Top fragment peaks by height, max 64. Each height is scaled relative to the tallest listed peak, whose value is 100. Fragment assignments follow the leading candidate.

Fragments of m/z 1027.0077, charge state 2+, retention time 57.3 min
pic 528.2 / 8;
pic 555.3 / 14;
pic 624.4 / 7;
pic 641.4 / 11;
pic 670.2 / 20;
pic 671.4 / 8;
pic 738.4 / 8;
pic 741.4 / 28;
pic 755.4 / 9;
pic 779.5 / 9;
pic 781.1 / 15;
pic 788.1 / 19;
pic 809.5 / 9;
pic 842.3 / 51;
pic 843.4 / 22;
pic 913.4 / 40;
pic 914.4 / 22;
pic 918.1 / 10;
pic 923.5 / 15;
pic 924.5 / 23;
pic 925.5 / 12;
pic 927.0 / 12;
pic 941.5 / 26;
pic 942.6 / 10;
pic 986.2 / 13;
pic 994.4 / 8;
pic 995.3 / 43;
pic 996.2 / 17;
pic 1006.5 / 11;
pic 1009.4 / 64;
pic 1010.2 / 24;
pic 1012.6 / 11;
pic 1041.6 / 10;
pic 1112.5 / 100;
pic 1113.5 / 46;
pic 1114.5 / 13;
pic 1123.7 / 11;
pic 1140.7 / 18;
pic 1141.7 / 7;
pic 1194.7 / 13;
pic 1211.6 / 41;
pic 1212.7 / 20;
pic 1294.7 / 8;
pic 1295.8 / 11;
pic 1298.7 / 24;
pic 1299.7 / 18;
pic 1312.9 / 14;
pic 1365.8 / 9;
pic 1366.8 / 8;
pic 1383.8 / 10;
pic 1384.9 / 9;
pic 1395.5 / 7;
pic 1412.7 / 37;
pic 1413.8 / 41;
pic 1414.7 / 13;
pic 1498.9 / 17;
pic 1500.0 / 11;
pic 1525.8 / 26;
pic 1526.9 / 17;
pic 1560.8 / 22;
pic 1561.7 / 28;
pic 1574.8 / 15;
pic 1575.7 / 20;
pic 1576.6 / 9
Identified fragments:
y4: 555.3
y5 +D: 670.2
y6 +A: 741.4
y8 +AT: 913.4
y9 +Q: 1041.6
y10 +A: 1112.5
y11 +V: 1211.6
y12 +S: 1298.7
y13 +N: 1412.7
y14 +L: 1525.8
y17++ +QAQ: 927.0
b5: 528.2
b6 +L: 641.4
b7 +N: 755.4
b9 +SV: 941.5
b10 +A: 1012.6
b11 +Q: 1140.7
b13 +AT: 1312.9
b14 +A: 1383.8
b15 +D: 1498.9
y13-NH3: 1395.5
b6-NH3: 624.4
b7-NH3: 738.4
b9-H2O: 923.5
b9-NH3: 924.5
b13-H2O: 1294.7
b14-H2O: 1365.8
y7 or b8: 842.3
b12-NH3 or y11-NH3: 1194.7
y5 M+1: 671.4
y8 M+1: 914.4
b9-NH3 M+1: 925.5
b9 M+1: 942.6
y10 M+1: 1113.5
b11 M+1: 1141.7
y11 M+1: 1212.7
y12 M+1: 1299.7
b14 M+1: 1384.9
b15 M+1: 1500.0
y14 M+1: 1526.9
Proposed sequence: LSQAQLNSVAQATADFM(ox)NK
Certainty: confident
Also possible: none found
Modifications: oxidation on M17; Formula: C86H141N25O31S; Monoisotopic mass: 2051.9946 Da; Backbone bonds with an ion: 11 of 18; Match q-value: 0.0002; Measured neutral mass: 2052.001 Da; Stretches of unproven order: L1-S2, Q3-Q5, A12-T13, F16-K19

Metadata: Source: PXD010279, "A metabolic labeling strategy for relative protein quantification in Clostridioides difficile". The sample was sourced from Clostridioides difficile 630. Sample conditions: strain: 630Δerm; material: cells; extract: cytosolic protein fraction; medium: brain heart infusion (BHI) complex medium; time: late exponential phase; internal standard: 15N-labelled cells grown on 15N-CDCM. Protease used: trypsin. Recorded with CID fragmentation (instrument: LTQ Orbitrap Velos). MS2 resolution: low (0.5 m/z tolerance).